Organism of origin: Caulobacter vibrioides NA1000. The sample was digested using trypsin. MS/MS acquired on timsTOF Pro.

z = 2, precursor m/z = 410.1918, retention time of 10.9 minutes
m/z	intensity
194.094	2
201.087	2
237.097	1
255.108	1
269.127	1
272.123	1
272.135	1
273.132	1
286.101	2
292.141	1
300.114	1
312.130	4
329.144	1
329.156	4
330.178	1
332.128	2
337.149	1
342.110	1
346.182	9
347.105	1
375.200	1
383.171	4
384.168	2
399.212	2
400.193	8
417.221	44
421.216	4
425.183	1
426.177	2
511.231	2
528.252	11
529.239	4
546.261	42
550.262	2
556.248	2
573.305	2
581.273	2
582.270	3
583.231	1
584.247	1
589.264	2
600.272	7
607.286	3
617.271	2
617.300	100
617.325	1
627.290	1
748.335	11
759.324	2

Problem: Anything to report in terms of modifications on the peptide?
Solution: None.

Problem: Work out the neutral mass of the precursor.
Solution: 818.369 Da, obtained as 2 × (m/z − 1.00728).

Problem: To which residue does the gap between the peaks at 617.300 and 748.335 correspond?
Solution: Spacing 131.035 -> methionine (M), residue mass 131.040.

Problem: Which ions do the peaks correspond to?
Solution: 346.182 is y3 +GNR, 417.221 is y4 +A, 546.261 is y5 +E, 617.300 is y6 +A, 748.335 is y7 +M, 272.135 is y2-NH3, 329.156 is y3-NH3, 399.212 is y4-H2O, 400.193 is y4-NH3, 528.252 is y5-H2O, 529.239 is y5-NH3, 600.272 is y6-NH3, 201.087 is internal AE, 272.123 is internal AEA, 329.144 is internal AEAG, 332.128 is internal MAE

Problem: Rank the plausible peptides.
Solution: AMAEAGNR
Confidence: confident, 99%
Runners-up: -